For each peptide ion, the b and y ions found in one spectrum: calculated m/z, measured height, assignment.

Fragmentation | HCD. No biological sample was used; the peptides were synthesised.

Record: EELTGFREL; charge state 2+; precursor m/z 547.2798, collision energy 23
132.102,90 [y1] 259.092,350 [b2] 261.145,20 [y2] 361.695,130 [y6²⁺]
372.177,100 [b3] 417.246,170 [y3] 418.237,160 [y7²⁺] 473.224,50 [b4]
564.314,160 [y4] 621.336,1000 [y5] 722.383,810 [y6] 833.415,20 [b7]
835.467,480 [y7] 964.510,10 [y8]

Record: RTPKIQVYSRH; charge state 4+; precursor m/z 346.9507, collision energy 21
156.077,286 [y1] 242.156,143 [b4²⁺] 258.156,214 [b2] 281.640,143 [y4²⁺]
298.698,143 [b5²⁺] 301.500,214 [y7³⁺] 331.174,143 [y5²⁺] 362.727,286 [b6²⁺]
395.204,71 [y6²⁺] 399.210,1000 [y3] 410.575,500 [b10³⁺] 412.261,571 [b7²⁺]
451.746,143 [y7²⁺] 483.304,428 [b4] 562.273,714 [y4] 661.342,143 [y5]

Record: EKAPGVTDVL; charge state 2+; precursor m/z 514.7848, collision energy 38
132.102,1000 [y1] 231.170,340 [y2] 258.145,240 [b2] 291.666,20 [b6²⁺]
329.182,460 [b3] 342.190,10 [b7²⁺] 346.197,20 [y3] 426.235,70 [b4]
483.256,140 [b5] 546.313,20 [y5] 582.325,320 [b6] 683.372,60 [b7]
700.388,50 [y7] 771.425,20 [y8] 798.399,740 [b8] 897.468,50 [b9]

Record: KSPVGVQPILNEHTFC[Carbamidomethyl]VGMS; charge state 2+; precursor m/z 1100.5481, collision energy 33
216.134,436 [b2] 237.090,138 [y2] 313.187,160 [b3] 412.255,808 [b4]
469.277,160 [b5] 553.211,138 [y5] 568.345,755 [b6] 696.404,1000 [b7]
700.388,192 [b13²⁺] 750.912,638 [b14²⁺] 824.446,415 [b15²⁺] 904.462,702 [b16²⁺]
906.541,319 [b9] 938.386,521 [y8] 953.996,266 [b17²⁺] 982.507,341 [b18²⁺]
1019.625,181 [b10] 1048.027,223 [b19²⁺] 1067.428,149 [y9] 1133.668,160 [b11]
1181.471,319 [y10] 1262.710,170 [b12] 1504.692,489 [y13]

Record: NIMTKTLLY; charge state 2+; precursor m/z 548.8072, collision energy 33
182.081,900 [y1] 228.134,860 [b2] 295.165,220 [y2] 359.175,150 [b3]
460.222,70 [b4] 637.392,190 [y5] 738.440,460 [y6] 802.449,210 [b7]
869.480,1000 [y7] 915.533,130 [b8]